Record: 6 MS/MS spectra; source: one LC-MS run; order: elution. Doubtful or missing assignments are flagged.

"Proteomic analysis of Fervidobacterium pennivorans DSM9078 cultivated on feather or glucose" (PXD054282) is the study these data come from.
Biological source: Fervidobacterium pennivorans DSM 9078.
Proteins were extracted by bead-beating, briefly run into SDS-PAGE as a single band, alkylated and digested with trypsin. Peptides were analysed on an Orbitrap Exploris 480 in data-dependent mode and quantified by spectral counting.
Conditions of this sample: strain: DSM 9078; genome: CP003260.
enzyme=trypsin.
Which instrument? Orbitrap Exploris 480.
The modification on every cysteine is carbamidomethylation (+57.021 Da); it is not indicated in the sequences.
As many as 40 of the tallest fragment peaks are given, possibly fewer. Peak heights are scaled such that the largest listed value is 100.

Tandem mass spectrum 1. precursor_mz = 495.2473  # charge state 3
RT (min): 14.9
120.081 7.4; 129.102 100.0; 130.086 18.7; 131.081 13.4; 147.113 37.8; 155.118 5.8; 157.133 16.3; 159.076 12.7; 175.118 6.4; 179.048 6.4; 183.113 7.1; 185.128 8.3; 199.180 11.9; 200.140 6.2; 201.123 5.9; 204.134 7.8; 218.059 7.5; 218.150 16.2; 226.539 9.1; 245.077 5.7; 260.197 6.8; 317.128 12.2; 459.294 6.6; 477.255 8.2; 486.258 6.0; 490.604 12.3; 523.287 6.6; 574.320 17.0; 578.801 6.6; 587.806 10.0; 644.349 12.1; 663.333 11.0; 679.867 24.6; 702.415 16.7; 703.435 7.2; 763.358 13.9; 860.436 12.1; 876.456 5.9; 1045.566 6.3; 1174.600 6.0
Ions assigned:
m/z 129.102: y1-H2O+
m/z 130.086: y1-NH3+
m/z 131.081: a2+
m/z 147.113: y1+
m/z 159.076: b2+
m/z 204.134: y2+
m/z 663.333: y11++
ID: GTDEESKKELYGK, probability 0.80
Observed mass: 1482.720 Da

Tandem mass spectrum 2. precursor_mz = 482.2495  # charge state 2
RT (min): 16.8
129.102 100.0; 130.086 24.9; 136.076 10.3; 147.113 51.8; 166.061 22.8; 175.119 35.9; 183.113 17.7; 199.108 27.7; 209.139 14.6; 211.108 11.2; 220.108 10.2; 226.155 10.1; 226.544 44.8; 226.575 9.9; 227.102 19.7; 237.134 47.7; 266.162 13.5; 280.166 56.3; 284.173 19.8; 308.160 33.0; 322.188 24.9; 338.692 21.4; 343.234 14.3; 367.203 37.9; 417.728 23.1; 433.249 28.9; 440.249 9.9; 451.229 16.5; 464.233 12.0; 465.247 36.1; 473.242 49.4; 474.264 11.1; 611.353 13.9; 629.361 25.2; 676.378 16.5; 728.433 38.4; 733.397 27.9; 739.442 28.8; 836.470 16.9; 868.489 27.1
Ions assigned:
m/z 175.119: y1+
m/z 322.188: y2+
m/z 338.692: y5++
m/z 367.203: y6++
m/z 417.728: y7++
m/z 451.229: y3+
m/z 473.242: prec-H2O++
m/z 676.378: y5+
m/z 733.397: y6+
ID: ETGPKEFR, probability 0.95
Theoretical neutral mass: 962.4821 Da; Cleavages seen: 6 of 7; Protein's organism: Fervidobacterium pennivorans; Observed mass: 962.484 Da; Order not shown by the fragments: P4-K5

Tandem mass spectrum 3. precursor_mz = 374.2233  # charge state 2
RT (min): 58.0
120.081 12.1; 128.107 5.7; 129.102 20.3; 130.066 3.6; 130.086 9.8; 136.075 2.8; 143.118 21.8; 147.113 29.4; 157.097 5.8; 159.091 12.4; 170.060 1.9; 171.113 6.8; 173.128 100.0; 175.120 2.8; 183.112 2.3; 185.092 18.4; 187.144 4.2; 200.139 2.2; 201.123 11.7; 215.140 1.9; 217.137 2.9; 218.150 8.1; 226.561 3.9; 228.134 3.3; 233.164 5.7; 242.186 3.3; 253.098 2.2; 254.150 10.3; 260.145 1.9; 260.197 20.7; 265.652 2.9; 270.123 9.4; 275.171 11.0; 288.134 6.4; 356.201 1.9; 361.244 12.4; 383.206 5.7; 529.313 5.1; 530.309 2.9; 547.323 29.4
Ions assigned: no ion series assigned
ID: unassigned
Observed mass: 746.432 Da

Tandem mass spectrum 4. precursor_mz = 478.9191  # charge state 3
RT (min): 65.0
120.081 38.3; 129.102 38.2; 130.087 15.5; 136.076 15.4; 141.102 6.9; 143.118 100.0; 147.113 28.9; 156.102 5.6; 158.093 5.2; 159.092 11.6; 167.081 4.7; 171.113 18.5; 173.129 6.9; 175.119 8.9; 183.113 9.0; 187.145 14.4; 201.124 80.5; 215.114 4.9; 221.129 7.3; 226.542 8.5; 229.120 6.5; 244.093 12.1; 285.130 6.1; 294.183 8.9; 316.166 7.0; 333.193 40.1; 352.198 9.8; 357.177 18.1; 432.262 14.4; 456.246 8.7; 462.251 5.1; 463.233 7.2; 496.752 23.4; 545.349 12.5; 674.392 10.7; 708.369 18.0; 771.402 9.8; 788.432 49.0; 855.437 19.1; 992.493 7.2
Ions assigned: no ion series assigned
ID: no peptide assigned
Observed mass: 1433.735 Da

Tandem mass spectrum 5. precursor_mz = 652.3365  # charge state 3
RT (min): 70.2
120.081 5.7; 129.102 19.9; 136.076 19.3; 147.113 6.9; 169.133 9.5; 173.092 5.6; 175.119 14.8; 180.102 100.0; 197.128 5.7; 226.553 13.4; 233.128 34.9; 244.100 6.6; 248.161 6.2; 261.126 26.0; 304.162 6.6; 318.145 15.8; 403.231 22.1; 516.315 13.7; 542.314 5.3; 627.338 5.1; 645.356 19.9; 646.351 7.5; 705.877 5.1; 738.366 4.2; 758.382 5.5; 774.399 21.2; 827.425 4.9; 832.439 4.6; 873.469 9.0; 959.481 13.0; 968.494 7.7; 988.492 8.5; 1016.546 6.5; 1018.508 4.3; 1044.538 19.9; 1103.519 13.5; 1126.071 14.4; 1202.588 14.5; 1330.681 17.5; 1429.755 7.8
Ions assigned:
m/z 129.102: y1-H2O+
m/z 136.076: immonium Y
m/z 147.113: y1+
m/z 248.161: y2+
m/z 705.877: y12++
m/z 968.494: y8+
ID: QSSEISNLKDSIYEITK, probability 0.90
Theoretical neutral mass: 1953.9895 Da; Cleavages seen: 4 of 16; Protein's organism: Fervidobacterium pennivorans; Observed mass: 1953.988 Da; Order not shown by the fragments: Q1-I5, S6-K9, D10-I15

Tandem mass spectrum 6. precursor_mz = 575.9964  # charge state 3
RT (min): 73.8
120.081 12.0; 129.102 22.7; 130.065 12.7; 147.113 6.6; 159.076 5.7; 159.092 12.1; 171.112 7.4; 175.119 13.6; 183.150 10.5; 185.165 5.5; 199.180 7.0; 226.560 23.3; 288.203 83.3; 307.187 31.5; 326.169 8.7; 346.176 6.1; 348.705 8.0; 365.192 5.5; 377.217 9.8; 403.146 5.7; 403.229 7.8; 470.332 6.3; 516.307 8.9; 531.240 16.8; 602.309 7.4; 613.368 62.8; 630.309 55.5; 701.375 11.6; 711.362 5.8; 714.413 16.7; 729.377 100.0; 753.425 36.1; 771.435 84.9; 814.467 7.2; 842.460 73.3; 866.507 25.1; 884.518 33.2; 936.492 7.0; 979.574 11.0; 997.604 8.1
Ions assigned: no ion series assigned
ID: unassigned
Observed mass: 1724.967 Da